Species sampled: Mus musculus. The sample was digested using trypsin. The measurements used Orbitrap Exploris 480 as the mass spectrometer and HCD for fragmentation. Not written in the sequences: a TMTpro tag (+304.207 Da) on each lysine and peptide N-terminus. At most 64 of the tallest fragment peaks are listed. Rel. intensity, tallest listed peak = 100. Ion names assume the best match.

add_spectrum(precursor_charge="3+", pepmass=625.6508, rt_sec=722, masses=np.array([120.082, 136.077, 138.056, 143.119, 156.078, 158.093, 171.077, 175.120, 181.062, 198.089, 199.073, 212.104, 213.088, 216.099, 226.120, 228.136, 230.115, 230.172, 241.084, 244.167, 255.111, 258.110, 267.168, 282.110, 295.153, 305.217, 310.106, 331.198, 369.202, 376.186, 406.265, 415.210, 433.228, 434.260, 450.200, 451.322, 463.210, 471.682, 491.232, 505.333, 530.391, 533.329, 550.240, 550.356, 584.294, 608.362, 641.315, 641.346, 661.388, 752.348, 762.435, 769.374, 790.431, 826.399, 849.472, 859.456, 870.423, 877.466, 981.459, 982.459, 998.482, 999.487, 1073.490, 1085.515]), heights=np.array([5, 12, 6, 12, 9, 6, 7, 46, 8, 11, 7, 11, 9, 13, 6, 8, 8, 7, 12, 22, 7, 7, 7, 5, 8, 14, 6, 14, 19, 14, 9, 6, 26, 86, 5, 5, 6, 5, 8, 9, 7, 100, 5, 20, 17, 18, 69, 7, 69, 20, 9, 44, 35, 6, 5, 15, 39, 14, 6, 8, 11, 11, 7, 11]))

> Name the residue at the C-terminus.
That is arginine (R).

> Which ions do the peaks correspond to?
m/z 175.120: y1
m/z 369.202: y3
m/z 584.294: y5
m/z 641.315: y6
m/z 769.374: y7
m/z 870.423: y8
m/z 998.482: y9
m/z 1085.515: y10
m/z 434.260: b1
m/z 533.329: b2
m/z 661.388: b3
m/z 790.431: b4
m/z 877.466: b5
m/z 158.093: y1-NH3
m/z 295.153: y2-NH3
m/z 752.348: y7-NH3
m/z 376.186: y7-H2O^2
m/z 981.459: y9-NH3
m/z 491.232: y9-NH3^2
m/z 859.456: b5-H2O
m/z 406.265: a1
m/z 505.333: a2
m/z 762.435: a4
m/z 849.472: a5
m/z 198.089: SQ-H2O internal
m/z 212.104: QT-H2O internal
m/z 216.099: SQ internal
m/z 228.136: VQ internal
m/z 230.115: QT internal
m/z 258.110: QE internal
m/z 305.217: cleaved tag
m/z 999.487: y9 M+1

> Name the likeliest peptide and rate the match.
EVQESQTQGSQGHR (0.99)

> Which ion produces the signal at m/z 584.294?
The ion y5 accounts for m/z 584.294: the last 5 residues (SQGHR), charge 1+.